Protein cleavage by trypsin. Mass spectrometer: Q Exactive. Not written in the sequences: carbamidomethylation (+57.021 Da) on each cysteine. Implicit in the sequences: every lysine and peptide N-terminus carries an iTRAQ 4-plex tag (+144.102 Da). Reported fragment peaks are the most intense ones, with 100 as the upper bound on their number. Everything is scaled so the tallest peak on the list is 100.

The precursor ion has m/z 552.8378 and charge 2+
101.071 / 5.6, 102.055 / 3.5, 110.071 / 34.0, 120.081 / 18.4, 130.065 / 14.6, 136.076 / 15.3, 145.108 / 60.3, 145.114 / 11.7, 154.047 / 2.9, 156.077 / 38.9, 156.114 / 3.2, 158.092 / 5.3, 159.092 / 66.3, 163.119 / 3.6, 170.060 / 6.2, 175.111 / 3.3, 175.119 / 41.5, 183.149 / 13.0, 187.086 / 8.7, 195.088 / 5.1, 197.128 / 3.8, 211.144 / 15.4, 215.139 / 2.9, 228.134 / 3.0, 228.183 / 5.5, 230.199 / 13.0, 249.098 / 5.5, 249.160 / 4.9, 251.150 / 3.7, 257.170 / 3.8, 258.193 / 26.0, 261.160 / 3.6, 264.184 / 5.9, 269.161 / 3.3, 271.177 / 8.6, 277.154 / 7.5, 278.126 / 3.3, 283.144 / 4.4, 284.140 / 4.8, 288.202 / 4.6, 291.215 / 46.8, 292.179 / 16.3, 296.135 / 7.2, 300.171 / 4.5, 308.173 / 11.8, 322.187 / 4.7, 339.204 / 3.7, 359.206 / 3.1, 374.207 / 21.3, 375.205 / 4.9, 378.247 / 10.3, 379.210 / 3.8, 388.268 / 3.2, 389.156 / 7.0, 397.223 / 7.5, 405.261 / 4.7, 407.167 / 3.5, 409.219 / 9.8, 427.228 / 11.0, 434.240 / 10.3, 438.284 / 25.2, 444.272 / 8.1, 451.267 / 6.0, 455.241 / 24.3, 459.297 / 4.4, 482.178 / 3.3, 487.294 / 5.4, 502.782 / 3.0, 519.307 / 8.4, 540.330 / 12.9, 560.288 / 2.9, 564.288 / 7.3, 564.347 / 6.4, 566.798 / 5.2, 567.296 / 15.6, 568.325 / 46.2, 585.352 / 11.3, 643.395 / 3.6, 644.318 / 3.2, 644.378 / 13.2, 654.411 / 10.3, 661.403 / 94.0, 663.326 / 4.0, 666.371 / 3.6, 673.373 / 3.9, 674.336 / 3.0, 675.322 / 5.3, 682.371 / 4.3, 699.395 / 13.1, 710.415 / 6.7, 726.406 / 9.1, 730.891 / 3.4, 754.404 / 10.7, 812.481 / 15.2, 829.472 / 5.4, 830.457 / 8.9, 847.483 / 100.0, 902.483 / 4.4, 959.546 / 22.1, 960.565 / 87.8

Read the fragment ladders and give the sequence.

From precursor m/z 552.8378 and charge 2+, the neutral mass comes to 1103.661 Da.

y ladder (C-terminus first), start = water + proton (19.018):
y1 175.119: +156.101 = R
y2 288.202: +113.083 = L/I
y3 451.267: +163.065 = Y
y4 564.347: +113.080 = L/I
y5 661.403: +97.056 = P
y6 847.483: +186.080 = W
What is left from the last y ion to MH+: 257.19 = L/I with the terminal +144.10

b ions, from the N-terminus, starting at a proton (1.007):
b1 258.193: +257.186 = L/I with the terminal +144.10
b2 444.272: +186.079 = W
b4 654.411: +210.139 = a gap that fits L/I + P (order open)
Last b ion to MH+ minus water: 432.25 = a gap that fits C(+57.02) + K(+144.10) (order open)

This spectrum was matched to IWPLYLR, which has a computed mass of 1103.661 Da. Note that the steps do not separate L from I.

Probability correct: 0.99
Peak annotations: 136.076 is imm(Y), 145.108 is tag ion, 158.092 is y(1)-NH3, 159.092 is imm(W), 175.119 is y(1), 230.199 is a(1), 258.193 is b(1), 271.177 is y(2)-NH3, 288.202 is y(2), 374.207 is int. PLY, 397.223 is int. WPL, 434.240 is y(3)-NH3, 444.272 is b(2), 451.267 is y(3), 487.294 is int. PLYL, 560.288 is int. WPLY, 564.347 is y(4), 644.378 is y(5)-NH3, 654.411 is b(4), 661.403 is y(5), 830.457 is y(6)-NH3, 847.483 is y(6)